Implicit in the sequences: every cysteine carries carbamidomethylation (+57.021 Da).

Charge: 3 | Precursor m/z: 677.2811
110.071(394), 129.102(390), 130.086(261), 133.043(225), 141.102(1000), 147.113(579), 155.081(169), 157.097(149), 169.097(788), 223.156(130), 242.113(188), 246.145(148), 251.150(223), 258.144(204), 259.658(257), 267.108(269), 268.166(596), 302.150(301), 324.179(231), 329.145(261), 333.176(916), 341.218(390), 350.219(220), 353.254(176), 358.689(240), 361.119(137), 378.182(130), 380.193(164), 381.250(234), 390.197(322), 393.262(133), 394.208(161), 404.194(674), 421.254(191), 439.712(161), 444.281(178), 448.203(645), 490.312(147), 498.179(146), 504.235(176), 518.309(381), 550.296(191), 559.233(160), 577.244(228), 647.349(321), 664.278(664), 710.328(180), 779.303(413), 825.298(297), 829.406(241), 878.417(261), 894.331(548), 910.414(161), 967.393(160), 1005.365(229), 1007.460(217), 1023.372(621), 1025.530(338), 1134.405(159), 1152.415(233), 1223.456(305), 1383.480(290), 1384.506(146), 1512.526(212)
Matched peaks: 147.11 = y1 +K, 333.18 = y3 +GE, 448.20 = y4 +N(+0.98), 577.24 = y5 +E, 664.28 = y6 +S, 779.30 = y7 +D, 894.33 = y8 +D, 1023.37 = y9 +E, 1152.42 = y10 +E, 1223.46 = y11 +A, 1383.48 = y12 +C, 1512.53 = y13 +E, 825.30 = y14^2 +H, 169.10 = b2 +PA, 268.17 = b3 +V, 381.25 = b4 +I, 518.31 = b5 +H, 259.66 = b5^2, 647.35 = b6 +E, 324.18 = b6^2, 404.19 = b7^2 +C, 878.42 = b8 +A, 439.71 = b8^2, 1007.46 = b9 +E, 504.24 = b9^2, 129.10 = y1-H2O, 130.09 = y1-NH3, 258.14 = y2-H2O, 559.23 = y5-H2O, 1005.37 = y9-H2O, 1134.41 = y10-H2O, 141.10 = a2, 353.25 = a4, 490.31 = a5, 223.16 = internal IH-CO, 251.15 = internal IH, 267.11 = internal HE, 350.22 = internal VIH, 361.12 = internal ECA, 380.19 = internal IHE, 421.25 = internal AVIH, 498.18 = internal HECA, 110.07 = H immonium, 133.04 = C(cam) immonium
Top hit: PAVIHECAEEDDSEN(+0.98)GEK (confidence 99%)
Mods: deamidation on N15; Formula: C81H124N22O37S; Calculated mass: 2028.8218 Da; Mass error: -0.2 ppm; Share of listed intensity explained: 78%; Source protein: Ankyrin-2 (ANK2, Q01484); Measured neutral mass: 2028.821 Da; Order not fixed by the main ion series: P1-A2, G16-E17

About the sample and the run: Sample from Homo sapiens. The sample: clinical group: histologically normal; time: adult; material: frontal cortex; extract: basic reversed-phase peptide fractionation; method: basic reversed-phase fractionation, LTQ Orbitrap Elite; fraction: 13. The protease here was trypsin. How were the ions fragmented? By HCD.